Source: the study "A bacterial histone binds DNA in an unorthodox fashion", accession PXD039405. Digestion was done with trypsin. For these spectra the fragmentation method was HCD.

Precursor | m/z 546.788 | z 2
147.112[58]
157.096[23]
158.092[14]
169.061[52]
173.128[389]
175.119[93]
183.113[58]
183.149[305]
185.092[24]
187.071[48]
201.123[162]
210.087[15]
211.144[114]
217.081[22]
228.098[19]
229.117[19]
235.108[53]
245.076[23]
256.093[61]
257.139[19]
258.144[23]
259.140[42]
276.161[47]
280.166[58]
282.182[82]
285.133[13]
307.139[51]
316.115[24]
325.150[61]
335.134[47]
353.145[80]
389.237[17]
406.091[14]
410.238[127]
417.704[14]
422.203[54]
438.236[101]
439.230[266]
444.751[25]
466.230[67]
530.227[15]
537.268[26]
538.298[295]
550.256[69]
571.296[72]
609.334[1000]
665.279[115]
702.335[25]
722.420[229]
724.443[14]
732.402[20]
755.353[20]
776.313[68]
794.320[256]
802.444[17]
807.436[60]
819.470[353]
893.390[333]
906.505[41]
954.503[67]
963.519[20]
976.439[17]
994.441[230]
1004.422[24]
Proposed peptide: EGSPIAVYTR (99%)
Modifications: none | Backbone bonds with an ion: 8 of 9 | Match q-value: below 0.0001 | From protein: Ferrochelatase (hemH, Q6MHT3) | Residues whose order the peaks leave open: Y8-T9
Fragment matches:
157.096 internal SP-CO
158.092 y1-NH3
169.061 b2-H2O
175.119 y1
183.149 internal PI-CO
185.092 internal SP
187.071 b2
211.144 internal PI
256.093 b3-H2O
259.140 y2-NH3
282.182 internal PIA
353.145 b4-H2O
410.238 y7++
422.203 y3-NH3
439.230 y3
444.751 y8-H2O++
466.230 b5-H2O
537.268 b6-H2O
538.298 y4
609.334 y5
722.420 y6
802.444 y7-NH3
819.470 y7
906.505 y8
963.519 y9